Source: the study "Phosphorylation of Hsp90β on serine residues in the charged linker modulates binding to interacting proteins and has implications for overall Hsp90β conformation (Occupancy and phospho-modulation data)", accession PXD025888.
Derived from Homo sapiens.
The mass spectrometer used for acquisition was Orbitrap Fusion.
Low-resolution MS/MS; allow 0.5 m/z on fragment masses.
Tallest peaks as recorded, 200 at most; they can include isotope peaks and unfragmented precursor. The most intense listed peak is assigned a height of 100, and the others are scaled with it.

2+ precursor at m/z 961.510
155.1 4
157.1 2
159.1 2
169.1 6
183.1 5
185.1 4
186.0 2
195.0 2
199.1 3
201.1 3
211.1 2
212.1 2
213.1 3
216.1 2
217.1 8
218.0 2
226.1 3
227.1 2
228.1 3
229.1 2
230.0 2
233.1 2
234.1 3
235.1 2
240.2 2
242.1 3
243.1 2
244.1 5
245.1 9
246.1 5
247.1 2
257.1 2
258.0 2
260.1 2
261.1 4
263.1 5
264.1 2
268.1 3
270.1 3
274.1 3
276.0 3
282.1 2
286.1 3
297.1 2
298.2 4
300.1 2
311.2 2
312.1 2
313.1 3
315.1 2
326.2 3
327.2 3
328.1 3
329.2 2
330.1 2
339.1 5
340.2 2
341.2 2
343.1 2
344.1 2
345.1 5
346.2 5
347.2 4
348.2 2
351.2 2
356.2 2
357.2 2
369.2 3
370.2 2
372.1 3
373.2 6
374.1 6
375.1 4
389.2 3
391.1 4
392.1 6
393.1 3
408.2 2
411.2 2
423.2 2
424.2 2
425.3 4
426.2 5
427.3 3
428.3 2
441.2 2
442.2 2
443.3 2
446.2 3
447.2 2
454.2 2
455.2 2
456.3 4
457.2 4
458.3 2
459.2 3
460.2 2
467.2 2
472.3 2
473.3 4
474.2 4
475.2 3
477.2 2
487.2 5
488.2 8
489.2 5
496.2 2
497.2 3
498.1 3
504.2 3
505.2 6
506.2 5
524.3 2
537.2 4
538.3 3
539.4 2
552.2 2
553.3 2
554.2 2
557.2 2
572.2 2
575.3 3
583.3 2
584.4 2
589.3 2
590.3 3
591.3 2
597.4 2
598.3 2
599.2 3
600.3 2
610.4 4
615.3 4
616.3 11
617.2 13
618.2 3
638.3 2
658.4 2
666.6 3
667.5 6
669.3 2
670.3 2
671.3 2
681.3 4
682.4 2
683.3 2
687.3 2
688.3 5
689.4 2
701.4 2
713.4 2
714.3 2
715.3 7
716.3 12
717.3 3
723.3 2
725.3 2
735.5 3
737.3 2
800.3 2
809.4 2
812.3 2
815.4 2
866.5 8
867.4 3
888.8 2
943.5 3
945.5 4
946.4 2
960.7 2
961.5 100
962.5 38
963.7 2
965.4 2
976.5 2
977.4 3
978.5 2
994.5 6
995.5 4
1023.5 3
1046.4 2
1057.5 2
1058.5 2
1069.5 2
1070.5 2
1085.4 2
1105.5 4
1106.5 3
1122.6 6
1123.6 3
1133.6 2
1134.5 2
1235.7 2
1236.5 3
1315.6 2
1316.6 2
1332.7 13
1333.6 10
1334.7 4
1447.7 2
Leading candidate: IMETDPLQQGQALASALK[+8.0142]
Probability correct: 99%
Also possible: -
Matched intensity: 17%
Cleavages seen: 15 of 17
Source protein: Guanine nucleotide-binding protein-like 3-like protein (GNL3L, Q9NVN8)
Taxon: Homo sapiens
Neutral mass: 1921.005 Da
Residues the ladder does not order: I1-M2, E3-T4
Peak annotations: y1 155.1, y2 268.1, y3 339.1, y4 426.2, y5 497.2, y6 610.4, y7 681.3, y8 809.4, y9 866.5, y10 994.5, y11 1122.6, y12 1235.7, y13 1332.7, y14 1447.7, b2 245.1, b4 475.2, b5 590.3, b6 687.3, b7 800.3, b3-H2O 356.2, b4-H2O 457.2, b5-H2O 572.2, b6-H2O 669.3, a2 217.1, y9 isotope 867.4, y10 isotope 995.5, y11 isotope 1123.6, y13 isotope 1333.6